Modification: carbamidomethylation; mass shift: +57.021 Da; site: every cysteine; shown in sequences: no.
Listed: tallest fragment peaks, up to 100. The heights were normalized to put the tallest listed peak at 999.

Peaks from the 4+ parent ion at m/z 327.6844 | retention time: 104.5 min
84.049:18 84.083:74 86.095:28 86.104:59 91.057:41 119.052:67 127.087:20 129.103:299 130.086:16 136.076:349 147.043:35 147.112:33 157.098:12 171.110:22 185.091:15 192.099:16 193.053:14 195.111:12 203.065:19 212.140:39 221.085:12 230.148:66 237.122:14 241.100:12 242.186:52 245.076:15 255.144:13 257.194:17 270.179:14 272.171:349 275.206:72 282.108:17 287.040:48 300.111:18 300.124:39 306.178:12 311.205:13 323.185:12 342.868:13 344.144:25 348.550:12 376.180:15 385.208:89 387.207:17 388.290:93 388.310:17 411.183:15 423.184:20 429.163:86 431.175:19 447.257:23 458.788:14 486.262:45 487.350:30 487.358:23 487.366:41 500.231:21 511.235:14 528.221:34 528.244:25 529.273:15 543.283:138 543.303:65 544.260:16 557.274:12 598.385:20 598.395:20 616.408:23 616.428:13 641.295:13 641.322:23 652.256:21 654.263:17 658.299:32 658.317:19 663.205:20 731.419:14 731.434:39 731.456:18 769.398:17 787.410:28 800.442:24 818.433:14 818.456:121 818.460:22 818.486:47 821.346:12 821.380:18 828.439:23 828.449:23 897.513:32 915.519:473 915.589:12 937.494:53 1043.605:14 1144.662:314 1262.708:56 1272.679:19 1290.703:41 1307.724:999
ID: YTKPSDEVLKK, 0.99
Modified residues: none; Protein match: Peptide methionine sulfoxide reductase MsrA/MsrB (msrAB, O25011); Measured neutral mass: 1306.708 Da; Order taken from the database: none
Fragment assignments:
86.095	Imm-L/I
129.103	y1-H2O
130.086	y1-NH3
136.076	Imm-Y
147.112	y1
237.122	a2
275.206	y2
323.185	p-H2O++++
344.144	int. DEV
376.180	b3-NH3
388.290	y3
411.183	b7++
429.163	int. PSDE
431.175	int. SDEV
487.358	y4
598.395	y5-H2O
616.408	y5
731.434	y6
800.442	y7-H2O
818.460	y7
821.380	b7
897.513	y8-H2O
915.519	y8
1043.605	y9
1144.662	y10
1307.724	p

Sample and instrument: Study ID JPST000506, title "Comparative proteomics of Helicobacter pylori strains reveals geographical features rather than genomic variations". Experimental condition: organism: Helicobacter pylori. Proteins were proteolysed with trypsin.